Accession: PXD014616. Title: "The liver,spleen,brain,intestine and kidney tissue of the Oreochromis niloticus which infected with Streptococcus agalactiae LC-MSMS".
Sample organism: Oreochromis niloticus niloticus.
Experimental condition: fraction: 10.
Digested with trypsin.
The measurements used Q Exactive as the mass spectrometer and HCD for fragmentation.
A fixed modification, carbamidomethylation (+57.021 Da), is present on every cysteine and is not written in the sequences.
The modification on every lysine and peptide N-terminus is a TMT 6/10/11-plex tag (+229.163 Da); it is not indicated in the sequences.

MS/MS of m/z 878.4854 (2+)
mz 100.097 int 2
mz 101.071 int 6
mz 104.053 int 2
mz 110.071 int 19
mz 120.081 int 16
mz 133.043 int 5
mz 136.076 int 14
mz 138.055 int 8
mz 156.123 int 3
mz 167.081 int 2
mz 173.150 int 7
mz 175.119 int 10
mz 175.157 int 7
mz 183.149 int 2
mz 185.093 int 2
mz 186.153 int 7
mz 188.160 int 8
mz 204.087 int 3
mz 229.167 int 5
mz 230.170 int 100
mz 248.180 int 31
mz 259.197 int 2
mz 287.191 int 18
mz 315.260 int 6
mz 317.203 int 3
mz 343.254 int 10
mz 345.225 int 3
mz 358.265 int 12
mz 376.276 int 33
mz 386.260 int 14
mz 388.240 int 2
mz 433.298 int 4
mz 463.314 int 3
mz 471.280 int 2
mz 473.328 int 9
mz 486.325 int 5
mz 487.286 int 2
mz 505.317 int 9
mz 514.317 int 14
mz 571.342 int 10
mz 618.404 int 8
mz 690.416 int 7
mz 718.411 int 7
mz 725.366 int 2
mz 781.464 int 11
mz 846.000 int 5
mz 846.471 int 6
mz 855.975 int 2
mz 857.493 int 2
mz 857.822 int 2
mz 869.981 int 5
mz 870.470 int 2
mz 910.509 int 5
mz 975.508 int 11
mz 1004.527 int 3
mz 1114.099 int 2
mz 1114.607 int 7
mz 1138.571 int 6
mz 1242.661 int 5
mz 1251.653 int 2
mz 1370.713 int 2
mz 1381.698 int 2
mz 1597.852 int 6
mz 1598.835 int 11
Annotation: imm Q at 101.071; imm F at 120.081; imm Y at 136.076; intact tag at 230.170; a1 at 259.197; b1 at 287.191; a2 at 358.265; y1 at 376.276; b2 at 386.260; a3 at 486.325; y2 at 505.317; b3 at 514.317; b4 at 571.342; y3 at 618.404; a5 at 690.416; b5 at 718.411; y4 at 781.464; b6 at 846.471; precursor-NH3++ at 869.981; y5 at 910.509; b7 at 975.508; b8 at 1138.571; y8 at 1242.661; b9 at 1251.653; y9 at 1370.713
Best candidate: GVQGFQEYLEK (0.99)
PTMs: only the fixed ones
Molecular formula: C75[13C]8H128N16[15N]2O23
Precursor mass error: -2.6 ppm
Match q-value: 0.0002
Organism: Oreochromis niloticus
Measured neutral mass: 1754.956 Da
Residues the ladder does not order: none